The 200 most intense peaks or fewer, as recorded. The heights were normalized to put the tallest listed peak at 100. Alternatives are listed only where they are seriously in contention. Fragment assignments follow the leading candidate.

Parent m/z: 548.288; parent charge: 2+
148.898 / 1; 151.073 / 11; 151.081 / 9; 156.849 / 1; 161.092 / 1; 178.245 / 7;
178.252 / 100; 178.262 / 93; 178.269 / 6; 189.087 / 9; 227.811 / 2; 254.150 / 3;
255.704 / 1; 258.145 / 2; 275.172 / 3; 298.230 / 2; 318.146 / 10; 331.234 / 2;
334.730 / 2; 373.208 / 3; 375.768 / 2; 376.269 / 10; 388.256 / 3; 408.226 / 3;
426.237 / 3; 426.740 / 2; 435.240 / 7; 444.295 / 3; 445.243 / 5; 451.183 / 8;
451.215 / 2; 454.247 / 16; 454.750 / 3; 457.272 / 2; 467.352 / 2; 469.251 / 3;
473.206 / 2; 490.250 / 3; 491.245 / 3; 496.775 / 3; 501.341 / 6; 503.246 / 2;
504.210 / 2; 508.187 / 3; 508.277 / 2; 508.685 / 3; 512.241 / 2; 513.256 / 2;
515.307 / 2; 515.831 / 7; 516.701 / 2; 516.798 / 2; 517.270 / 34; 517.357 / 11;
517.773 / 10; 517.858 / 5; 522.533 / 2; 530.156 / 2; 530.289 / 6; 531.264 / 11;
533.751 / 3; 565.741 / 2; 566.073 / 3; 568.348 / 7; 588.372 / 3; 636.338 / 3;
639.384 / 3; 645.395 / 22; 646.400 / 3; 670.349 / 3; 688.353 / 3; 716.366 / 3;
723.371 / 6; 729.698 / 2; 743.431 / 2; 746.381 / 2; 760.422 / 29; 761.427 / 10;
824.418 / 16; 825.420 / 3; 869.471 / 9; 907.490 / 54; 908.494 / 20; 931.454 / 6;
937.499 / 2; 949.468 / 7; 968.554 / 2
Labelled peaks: 275.172 y2, 388.256 y3, 501.341 y4, 588.372 y5, 645.395 y6, 760.422 y7, 907.490 y8, 454.247 y8++, 189.087 b2, 451.183 b4, 949.468 b9, 258.145 y2-NH3, 445.243 y8-H2O++, 318.146 b3-H2O, 931.454 b9-H2O, 161.092 a2, 454.750 y8++ isotope, 646.400 y6 isotope, 761.427 y7 isotope, 908.494 y8 isotope
Leading candidate: TSFDGSLIQK (99%)
Molecular formula: C48H78N12O17; Cleavages seen: 8 of 9; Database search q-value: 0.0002

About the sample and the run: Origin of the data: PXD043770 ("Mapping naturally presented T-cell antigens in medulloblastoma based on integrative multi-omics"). The sample is from Homo sapiens. Sample conditions: material: brain tumor tissue; clinical group: medulloblastoma; extract: HLA class I immunoprecipitation (W6/32). Measurement was carried out with no protease digestion. Mass spectrometer Orbitrap Fusion Lumos, fragmentation CID.